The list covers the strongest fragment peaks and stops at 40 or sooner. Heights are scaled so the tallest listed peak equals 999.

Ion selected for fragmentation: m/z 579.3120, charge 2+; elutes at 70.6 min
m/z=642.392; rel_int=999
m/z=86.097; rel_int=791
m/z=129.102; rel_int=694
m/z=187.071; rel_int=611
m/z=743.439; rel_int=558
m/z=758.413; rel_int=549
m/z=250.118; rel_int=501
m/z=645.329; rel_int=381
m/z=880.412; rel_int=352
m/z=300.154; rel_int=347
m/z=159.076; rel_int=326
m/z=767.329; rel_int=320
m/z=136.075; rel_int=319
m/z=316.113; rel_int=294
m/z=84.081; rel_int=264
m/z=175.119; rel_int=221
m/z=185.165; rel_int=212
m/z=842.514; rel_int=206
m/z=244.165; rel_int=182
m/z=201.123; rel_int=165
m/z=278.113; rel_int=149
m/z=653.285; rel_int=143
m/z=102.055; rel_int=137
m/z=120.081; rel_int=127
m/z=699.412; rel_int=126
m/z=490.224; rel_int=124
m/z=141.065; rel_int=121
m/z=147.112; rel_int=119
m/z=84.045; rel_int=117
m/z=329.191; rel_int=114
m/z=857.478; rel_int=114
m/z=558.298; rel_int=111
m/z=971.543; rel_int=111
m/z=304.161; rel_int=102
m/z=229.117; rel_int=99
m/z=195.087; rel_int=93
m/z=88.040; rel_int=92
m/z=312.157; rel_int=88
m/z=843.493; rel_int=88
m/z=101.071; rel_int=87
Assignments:
642.39,y6
86.10,immonium L/I
187.07,b2
743.44,y7
159.08,a2
316.11,b3
175.12,y1
842.51,y8
102.06,immonium E
84.05,immonium E-H2O
971.54,y9
Possible sequences: {"GEEVTPVSAIR": "secure, 99%"}
PTMs: none
Precursor error: +0.6 ppm
Cleavages seen: 5 of 10
Precursor neutral mass: 1156.609 Da

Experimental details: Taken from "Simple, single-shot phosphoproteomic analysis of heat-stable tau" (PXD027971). The study's record names Macaca mulatta and Rattus norvegicus. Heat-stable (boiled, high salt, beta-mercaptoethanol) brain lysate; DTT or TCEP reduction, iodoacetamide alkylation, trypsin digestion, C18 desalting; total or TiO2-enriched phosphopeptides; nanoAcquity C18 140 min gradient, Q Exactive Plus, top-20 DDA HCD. Conditions of this sample: material: dorsolateral prefrontal cortex; time: 19.5 years of age; age group: aged, low tau phosphorylation; extract: heat-stable fraction, total lysate (unenriched). Proteolytic enzyme: trypsin.